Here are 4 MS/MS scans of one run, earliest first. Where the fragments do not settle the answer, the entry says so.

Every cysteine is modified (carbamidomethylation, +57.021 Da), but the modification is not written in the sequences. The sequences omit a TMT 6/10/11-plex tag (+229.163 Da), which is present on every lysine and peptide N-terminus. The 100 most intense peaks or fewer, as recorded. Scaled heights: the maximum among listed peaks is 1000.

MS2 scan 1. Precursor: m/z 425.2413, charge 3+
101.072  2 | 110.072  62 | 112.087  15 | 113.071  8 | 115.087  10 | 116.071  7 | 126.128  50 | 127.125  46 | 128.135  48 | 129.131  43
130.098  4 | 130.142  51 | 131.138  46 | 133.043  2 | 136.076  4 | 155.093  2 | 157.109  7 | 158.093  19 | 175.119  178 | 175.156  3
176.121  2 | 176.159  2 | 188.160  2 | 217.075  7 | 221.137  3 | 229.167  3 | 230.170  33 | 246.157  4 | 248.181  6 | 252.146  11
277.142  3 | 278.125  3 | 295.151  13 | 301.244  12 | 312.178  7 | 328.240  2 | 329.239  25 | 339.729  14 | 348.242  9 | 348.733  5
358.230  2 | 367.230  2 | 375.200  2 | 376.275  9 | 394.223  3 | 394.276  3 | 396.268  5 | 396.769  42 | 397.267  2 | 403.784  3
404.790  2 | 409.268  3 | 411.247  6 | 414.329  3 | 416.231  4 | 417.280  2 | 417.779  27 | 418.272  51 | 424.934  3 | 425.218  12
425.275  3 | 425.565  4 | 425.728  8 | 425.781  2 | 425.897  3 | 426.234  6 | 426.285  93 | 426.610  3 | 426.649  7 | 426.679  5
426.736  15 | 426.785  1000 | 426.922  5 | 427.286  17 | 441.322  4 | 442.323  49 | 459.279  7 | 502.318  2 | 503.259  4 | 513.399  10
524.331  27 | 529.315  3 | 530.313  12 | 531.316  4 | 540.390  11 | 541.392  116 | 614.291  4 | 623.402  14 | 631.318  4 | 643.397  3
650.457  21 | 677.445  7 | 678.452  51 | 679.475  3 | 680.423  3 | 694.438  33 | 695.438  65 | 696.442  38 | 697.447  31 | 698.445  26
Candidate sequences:
  QTALQQEAR | 99%
Modifications: only the fixed ones; Molecular formula: C50[13C]4H93N16[15N]O18; Cleavages seen: 8 of 8
Annotated peaks: 101.072 = imm. Q | 112.087 = imm. R-NH3 | 126.128 = reporter | 127.125 = reporter | 128.135 = reporter | 129.131 = reporter | 130.142 = reporter | 131.138 = reporter | 157.109 = y1-H2O+ | 158.093 = y1-NH3+ | 175.119 = y1+ | 176.121 = y1+ M+1 | 230.170 = tag ion | 246.157 = y2+ | 358.230 = b1+ | 375.200 = y3+ | 459.279 = b2+ | 502.318 = a3+ | 503.259 = y4+ | 530.313 = b3+ | 531.316 = b3+ M+1 | 614.291 = y5-NH3+ | 631.318 = y5+ | 643.397 = b4+

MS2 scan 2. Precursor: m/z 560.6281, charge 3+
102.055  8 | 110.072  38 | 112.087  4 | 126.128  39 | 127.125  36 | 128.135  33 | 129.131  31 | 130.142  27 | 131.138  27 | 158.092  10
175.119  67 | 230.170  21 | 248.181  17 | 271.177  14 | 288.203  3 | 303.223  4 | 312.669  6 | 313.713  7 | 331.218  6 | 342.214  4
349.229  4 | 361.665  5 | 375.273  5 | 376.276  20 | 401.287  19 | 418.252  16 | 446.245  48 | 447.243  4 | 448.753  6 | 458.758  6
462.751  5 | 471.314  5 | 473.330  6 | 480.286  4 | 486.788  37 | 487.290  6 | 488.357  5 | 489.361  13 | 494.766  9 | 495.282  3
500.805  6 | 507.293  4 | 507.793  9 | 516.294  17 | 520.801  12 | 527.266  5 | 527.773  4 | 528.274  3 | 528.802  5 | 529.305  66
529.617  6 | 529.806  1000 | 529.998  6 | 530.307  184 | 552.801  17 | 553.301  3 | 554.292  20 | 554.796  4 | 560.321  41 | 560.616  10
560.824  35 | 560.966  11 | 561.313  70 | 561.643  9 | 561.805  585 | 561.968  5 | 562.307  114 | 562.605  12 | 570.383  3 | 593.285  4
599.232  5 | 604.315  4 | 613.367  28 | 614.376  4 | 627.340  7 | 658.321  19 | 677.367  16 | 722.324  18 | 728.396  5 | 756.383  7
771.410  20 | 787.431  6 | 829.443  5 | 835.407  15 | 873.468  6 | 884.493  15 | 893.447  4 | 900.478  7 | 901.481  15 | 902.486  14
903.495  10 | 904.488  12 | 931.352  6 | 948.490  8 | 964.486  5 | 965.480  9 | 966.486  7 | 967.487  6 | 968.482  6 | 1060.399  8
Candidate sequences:
  LQVCGHEMLAHR | 60%
  SETVLTCSNGRAR | 5%
Different peptides fit this precursor.
Annotated peaks for the first candidate: 102.055 = imm. E | 110.072 = imm. H | 112.087 = imm. R-NH3 | 126.128 = reporter | 127.125 = reporter | 128.135 = reporter | 129.131 = reporter | 130.142 = reporter | 131.138 = reporter | 158.092 = y1-NH3+ | 175.119 = y1+ | 230.170 = tag ion | 462.751 = b6++ | 471.314 = b2+ | 527.266 = b7++ | 527.773 = b7++ M+1 | 528.274 = b7++ M+2 | 570.383 = b3+ | 627.340 = y5+ | 756.383 = y6+ | 787.431 = b5+ | 893.447 = y7+

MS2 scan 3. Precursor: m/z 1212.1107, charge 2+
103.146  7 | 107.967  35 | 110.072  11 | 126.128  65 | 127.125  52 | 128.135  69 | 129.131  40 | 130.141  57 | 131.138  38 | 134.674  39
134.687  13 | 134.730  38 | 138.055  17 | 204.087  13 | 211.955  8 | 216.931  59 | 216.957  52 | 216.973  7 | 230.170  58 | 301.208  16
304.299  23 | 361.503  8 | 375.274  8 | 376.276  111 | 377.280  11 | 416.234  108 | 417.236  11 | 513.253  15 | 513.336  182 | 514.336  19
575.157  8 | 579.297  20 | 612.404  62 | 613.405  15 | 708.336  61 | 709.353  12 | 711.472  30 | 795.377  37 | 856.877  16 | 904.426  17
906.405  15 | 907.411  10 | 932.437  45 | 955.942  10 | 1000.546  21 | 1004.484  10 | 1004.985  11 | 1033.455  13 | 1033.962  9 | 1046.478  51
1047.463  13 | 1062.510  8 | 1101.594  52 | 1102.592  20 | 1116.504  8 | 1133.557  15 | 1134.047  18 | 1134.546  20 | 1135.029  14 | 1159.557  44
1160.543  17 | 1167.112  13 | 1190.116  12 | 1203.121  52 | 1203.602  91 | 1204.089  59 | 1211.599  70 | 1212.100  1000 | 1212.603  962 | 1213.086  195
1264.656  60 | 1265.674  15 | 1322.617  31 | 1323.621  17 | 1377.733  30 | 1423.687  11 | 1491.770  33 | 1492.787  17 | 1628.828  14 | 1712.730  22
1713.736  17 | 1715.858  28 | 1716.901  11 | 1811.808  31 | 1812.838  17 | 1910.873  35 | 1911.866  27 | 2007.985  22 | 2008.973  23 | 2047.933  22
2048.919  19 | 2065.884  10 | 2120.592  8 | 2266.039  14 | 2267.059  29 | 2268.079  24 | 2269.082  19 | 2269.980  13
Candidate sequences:
  ADYESHNLYTCEVVHK | 99%
Modifications: only the fixed ones; Molecular formula: C101[13C]8H165N25[15N]2O33S; Cleavages seen: 14 of 15
Annotated peaks: 110.072 = imm. H | 126.128 = reporter | 127.125 = reporter | 128.135 = reporter | 129.131 = reporter | 130.141 = reporter | 131.138 = reporter | 230.170 = tag ion | 301.208 = b1+ | 376.276 = y1+ | 377.280 = y1+ M+1 | 416.234 = b2+ | 417.236 = b2+ M+1 | 513.336 = y2+ | 514.336 = y2+ M+1 | 579.297 = b3+ | 612.404 = y3+ | 613.405 = y3+ M+1 | 708.336 = b4+ | 711.472 = y4+ | 795.377 = b5+ | 856.877 = b12++ | 906.405 = b13++ | 932.437 = b6+ | 955.942 = b14++ | 1000.546 = y6+ | 1004.484 = y14++ | 1004.985 = y14++ M+1 | 1046.478 = b7+ | 1101.594 = y7+ | 1102.592 = y7+ M+1 | 1159.557 = b8+ | 1203.121 = p-H2O++ | 1203.602 = p-NH3++ | 1212.100 = p++ | 1212.603 = p++ M+1 | 1264.656 = y8+ | 1322.617 = b9+ | 1323.621 = b9+ M+1 | 1377.733 = y9+ | 1423.687 = b10+ | 1491.770 = y10+ | 1628.828 = y11+ | 1712.730 = b12+ | 1713.736 = b12+ M+1 | 1715.858 = y12+ | 1811.808 = b13+ | 1910.873 = b14+ | 1911.866 = b14+ M+1 | 2007.985 = y14+ | 2008.973 = y14+ M+1 | 2047.933 = b15+ | 2048.919 = b15+ M+1

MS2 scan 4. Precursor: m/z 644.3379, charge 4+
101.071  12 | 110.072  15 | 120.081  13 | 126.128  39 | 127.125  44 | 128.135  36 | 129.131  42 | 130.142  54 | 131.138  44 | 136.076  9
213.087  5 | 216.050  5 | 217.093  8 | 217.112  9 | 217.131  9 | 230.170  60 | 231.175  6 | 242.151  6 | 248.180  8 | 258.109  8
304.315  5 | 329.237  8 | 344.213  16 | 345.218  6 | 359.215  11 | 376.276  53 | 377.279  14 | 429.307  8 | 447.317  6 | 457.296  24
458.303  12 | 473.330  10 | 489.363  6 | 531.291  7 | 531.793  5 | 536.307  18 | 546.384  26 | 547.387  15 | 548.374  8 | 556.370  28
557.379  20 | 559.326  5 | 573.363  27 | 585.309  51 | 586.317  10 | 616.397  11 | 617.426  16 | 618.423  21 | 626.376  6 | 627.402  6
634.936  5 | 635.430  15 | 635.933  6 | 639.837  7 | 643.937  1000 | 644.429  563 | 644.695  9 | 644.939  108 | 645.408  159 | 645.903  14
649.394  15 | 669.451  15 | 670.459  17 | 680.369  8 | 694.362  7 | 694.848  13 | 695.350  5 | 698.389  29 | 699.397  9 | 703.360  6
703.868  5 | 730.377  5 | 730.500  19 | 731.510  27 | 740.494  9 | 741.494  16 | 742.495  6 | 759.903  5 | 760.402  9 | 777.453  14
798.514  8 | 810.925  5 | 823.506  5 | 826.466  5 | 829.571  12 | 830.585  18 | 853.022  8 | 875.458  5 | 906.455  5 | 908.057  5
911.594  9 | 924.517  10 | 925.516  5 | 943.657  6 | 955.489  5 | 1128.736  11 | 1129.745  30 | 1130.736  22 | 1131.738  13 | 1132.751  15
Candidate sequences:
  EPEIQETLQSEHFQLCK | 99%
Modifications: only the fixed ones; Molecular formula: C107[13C]8H182N26[15N]2O36S; Cleavages seen: 13 of 16
Annotated peaks: 101.071 = imm. Q | 110.072 = imm. H | 120.081 = imm. F | 126.128 = reporter | 127.125 = reporter | 128.135 = reporter | 129.131 = reporter | 130.142 = reporter | 131.138 = reporter | 230.170 = tag ion | 231.175 = tag ion M+1 | 359.215 = b1+ | 376.276 = y1+ | 377.279 = y1+ M+1 | 531.291 = y6++ | 531.793 = y6++ M+1 | 536.307 = y2+ | 585.309 = b3+ | 586.317 = b3+ M+1 | 639.837 = p-H2O++++ | 649.394 = y3+ | 680.369 = b4-H2O+ | 694.362 = y9-H2O++ | 694.848 = y9-NH3++ | 695.350 = y9-NH3++ M+1 | 698.389 = b4+ | 699.397 = b4+ M+1 | 703.360 = y9++ | 703.868 = y9++ M+1 | 759.903 = y10++ | 760.402 = y10++ M+1 | 777.453 = y4+ | 826.466 = b5+ | 924.517 = y5+ | 925.516 = y5+ M+1 | 955.489 = b6+
Likely co-fragmented peptide: NLVLAGIK, charge 2, m/z 643.43; its peaks: 457.296 = b2+ | 489.363 = y2+ | 546.384 = y3+ | 556.370 = b3+ | 669.451 = b4+ | 730.500 = y5+ | 740.494 = b5+ | 829.571 = y6+

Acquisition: The origin of the sample is Rattus norvegicus. Protein cleavage by trypsin. Spectra from Q Exactive HF, fragmentation method HCD.